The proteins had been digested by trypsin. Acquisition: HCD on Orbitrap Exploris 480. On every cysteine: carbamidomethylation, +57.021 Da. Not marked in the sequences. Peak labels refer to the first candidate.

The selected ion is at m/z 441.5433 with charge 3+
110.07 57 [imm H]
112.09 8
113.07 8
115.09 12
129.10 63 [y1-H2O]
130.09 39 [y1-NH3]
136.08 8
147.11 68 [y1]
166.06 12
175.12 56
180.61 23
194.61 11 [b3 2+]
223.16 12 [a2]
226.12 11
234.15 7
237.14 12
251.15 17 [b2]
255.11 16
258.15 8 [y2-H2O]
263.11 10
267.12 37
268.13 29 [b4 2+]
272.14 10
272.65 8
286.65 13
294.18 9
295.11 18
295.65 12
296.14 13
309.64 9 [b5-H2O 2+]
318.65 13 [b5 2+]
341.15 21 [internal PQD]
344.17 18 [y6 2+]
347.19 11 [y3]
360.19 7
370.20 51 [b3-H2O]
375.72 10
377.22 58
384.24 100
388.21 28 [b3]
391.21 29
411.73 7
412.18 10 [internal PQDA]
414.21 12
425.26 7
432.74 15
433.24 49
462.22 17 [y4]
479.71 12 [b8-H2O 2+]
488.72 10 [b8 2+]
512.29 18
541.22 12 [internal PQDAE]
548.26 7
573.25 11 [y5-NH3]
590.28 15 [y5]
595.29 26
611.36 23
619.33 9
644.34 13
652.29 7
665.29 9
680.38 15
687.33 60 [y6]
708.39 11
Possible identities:
  HIHM(+15.99)TPQDAEK (99%)
Backbone bonds with an ion: 8 of 10; Stretches of unproven order: H1-I2, A9-E10